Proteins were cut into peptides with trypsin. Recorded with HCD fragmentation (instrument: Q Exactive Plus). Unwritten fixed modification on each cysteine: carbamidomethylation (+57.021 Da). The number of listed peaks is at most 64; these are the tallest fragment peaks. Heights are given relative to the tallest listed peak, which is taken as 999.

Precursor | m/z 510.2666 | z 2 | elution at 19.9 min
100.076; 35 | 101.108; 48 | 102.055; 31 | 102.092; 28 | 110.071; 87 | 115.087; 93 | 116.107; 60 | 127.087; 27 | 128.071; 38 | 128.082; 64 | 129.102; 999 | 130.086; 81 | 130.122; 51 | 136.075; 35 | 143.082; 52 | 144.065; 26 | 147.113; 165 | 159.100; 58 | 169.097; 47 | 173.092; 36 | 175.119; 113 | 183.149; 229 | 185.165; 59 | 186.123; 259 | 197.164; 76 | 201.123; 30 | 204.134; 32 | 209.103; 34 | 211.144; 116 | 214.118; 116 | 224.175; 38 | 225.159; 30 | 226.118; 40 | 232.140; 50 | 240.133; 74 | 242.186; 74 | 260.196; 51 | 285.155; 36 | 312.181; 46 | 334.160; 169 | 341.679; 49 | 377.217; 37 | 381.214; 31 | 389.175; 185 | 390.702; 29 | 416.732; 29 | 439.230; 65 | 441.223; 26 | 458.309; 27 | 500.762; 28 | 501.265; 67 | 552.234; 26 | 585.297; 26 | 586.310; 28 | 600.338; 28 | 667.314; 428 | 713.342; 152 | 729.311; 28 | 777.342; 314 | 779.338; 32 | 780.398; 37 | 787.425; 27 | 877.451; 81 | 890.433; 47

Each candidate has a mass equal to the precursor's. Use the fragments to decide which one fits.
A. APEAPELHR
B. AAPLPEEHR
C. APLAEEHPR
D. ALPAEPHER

B; AAPLPEEHR. Matched b and y ions by option: 3 for A, 11 for B, 4 for C and 4 for D.

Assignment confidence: secure, 99%
Labelled peaks: [(102.055, "E immonium"), (110.071, "H immonium"), (115.087, "a2"), (143.082, "b2"), (175.119, "y1"), (240.133, "b3"), (312.181, "y2"), (334.160, "y5^2"), (390.702, "y6^2"), (439.230, "y7^2"), (441.223, "y3"), (501.265, "parent-18^2"), (667.314, "y5"), (780.398, "y6"), (877.451, "y7")]